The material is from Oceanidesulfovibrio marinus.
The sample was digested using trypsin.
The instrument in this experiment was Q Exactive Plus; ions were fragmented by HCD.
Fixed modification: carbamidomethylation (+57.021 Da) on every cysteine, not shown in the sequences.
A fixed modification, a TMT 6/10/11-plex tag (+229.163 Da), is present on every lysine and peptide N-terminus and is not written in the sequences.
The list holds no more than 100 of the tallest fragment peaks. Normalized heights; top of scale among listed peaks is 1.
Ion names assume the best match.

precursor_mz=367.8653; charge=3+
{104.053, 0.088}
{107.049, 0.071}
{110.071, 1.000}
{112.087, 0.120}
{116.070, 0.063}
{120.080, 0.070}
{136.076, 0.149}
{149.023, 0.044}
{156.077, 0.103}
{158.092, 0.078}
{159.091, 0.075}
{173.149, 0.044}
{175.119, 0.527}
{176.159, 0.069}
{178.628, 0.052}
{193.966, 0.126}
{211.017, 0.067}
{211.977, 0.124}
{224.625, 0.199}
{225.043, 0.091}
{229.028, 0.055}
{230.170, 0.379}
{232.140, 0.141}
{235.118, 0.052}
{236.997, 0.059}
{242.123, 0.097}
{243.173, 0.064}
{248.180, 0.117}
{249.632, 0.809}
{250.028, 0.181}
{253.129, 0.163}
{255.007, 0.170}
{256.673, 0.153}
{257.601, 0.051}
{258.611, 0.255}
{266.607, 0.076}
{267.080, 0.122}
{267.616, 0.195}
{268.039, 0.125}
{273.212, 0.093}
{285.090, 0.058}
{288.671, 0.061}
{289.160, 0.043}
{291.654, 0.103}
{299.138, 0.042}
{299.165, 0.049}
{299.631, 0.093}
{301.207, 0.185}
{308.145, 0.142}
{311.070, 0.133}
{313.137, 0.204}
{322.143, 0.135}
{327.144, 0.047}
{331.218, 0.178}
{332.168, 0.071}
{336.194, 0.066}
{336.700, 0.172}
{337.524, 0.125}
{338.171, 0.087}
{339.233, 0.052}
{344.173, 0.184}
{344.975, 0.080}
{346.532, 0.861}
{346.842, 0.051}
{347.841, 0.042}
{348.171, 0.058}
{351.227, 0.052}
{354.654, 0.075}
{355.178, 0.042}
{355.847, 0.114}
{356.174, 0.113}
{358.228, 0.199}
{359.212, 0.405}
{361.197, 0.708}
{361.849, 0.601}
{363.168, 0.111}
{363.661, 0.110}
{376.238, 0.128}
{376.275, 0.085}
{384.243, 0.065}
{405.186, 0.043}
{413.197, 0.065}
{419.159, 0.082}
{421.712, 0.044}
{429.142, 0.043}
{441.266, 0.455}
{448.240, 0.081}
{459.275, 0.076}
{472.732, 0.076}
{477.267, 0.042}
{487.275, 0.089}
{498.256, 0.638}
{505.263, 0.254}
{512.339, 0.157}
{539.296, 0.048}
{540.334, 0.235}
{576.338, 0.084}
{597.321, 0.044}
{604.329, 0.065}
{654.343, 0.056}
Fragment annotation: imm M at 104.05, imm H at 110.07, imm R-NH3 at 112.09, y1-NH3 at 158.09, imm W at 159.09, y1 at 175.12, cleaved tag at 230.17, y3²⁺ at 249.63, a1 at 273.21, y4²⁺ at 299.17, b1 at 301.21, y2-NH3 at 344.17, precursor-CH4SO³⁺ at 346.53, y2 at 361.20, b2-CH4SO at 384.24, b3-CH4SO at 441.27, b2 at 448.24, a3 at 477.27, y3 at 498.26, b3 at 505.26, b4-CH4SO at 540.33, a4 at 576.34, y4 at 597.32, b4 at 604.33, y5 at 654.34
Proposed peptide: AM[Oxidation]GVHWR [firm]
Modifications: oxidation on M2
Chemical formula: C46[13C]4H77N14[15N]O11S
Theoretical neutral mass: 1100.5752 Da
Precursor error: -1.0 ppm
Intensity explained: 47%
Bonds covered: 6 of 6
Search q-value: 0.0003
Species: Oceanidesulfovibrio marinus
Residues the ladder does not order: none